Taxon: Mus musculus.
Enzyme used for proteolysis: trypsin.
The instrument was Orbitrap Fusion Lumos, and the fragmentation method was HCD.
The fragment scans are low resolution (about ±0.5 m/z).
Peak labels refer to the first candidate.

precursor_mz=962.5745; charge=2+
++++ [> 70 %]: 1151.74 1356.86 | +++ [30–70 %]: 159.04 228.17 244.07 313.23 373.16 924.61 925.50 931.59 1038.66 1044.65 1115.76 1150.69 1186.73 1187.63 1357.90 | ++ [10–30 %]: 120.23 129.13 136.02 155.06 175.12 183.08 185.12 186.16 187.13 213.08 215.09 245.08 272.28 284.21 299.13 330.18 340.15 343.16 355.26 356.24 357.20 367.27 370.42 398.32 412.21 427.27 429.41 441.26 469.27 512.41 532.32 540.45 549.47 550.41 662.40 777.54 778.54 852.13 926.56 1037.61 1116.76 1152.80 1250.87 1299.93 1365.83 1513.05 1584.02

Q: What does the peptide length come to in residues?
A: The peptide has 21 residues.

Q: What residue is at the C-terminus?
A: Arginine, i.e. R.

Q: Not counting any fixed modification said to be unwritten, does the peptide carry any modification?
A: No, nothing to report.

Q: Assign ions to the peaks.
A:
175.12	y1 +R
662.40	y6
931.59	y9 +GLV
1044.65	y10 +L
1115.76	y11 +A
1186.73	y12 +A
1299.93	y13 +L
1356.86	y14 +G
1513.05	y16 +GV
1584.02	y17 +A
228.17	b3 +AVG
412.21	b5 +IA
469.27	b6 +G
357.20	y3-H2O
549.47	y11-H2O^2
550.41	b7-H2O
313.23	a4
441.26	a6
540.45	a7
1116.76	y11+i
1187.63	y12+i
1357.90	y14+i

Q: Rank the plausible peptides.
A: AVGIAGVGLAALGLVGVMLSR (firm)